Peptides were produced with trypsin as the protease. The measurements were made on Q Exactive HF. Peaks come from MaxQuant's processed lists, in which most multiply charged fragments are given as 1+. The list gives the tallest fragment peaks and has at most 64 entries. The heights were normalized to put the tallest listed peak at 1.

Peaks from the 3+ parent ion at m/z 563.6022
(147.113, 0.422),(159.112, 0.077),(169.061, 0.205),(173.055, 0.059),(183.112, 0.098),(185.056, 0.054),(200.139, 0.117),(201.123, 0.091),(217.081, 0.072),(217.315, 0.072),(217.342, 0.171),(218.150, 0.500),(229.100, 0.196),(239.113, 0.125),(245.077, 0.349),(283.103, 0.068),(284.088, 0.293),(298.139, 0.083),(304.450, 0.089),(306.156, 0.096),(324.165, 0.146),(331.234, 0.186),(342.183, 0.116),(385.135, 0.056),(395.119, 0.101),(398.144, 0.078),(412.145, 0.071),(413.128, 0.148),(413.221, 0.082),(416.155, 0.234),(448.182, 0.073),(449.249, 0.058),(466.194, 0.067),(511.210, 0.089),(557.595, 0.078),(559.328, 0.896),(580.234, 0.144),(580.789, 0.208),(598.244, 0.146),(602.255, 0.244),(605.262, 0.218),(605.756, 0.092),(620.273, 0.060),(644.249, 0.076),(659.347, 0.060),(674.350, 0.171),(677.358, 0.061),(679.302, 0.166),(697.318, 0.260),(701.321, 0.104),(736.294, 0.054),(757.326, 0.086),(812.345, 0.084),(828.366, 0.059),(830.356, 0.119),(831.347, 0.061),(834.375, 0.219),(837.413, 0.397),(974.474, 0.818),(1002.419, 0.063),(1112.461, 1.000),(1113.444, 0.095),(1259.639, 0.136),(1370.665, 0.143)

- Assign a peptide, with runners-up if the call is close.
  QGDEVSVHYDPMIAK
Estimated confidence: firm, 99%

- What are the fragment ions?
  147.113 y1 | 218.150 y2 | 331.234 y3 | 559.328 y5 | 674.350 y6 | 837.413 y7 | 974.474 y8 | 580.789 y10^2 | 1259.639 y11 | 200.139 y2-H2O | 201.123 y2-NH3 | 1370.665 y12-H2O | 169.061 b2-NH3 | 283.103 b3-H2O | 284.088 b3-NH3 | 412.145 b4-H2O | 413.128 b4-NH3 | 511.210 b5-H2O | 598.244 b6-H2O | 697.318 b7-H2O | 834.375 b8-H2O | 1112.461 b10-H2O | 1113.444 b10-NH3 | 605.262 b11-H2O^2 | 605.756 b11-NH3^2 | 557.595 p-H2O^3 | 173.055 GD internal | 217.081 DE-CO internal | 229.100 PM internal | 245.077 DE internal | 306.156 SVH-H2O internal | 324.165 SVH internal | 342.183 PMI internal | 413.221 PMIA internal | 416.155 HYD internal

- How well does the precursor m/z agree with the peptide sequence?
  The theoretical value, m/z 563.6031, yields a relative error of -1.7 ppm.

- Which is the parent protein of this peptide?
  Methylcrotonoyl-CoA carboxylase subunit alpha, mitochondrial (MCCC1, Q96RQ3), residues 422 to 436.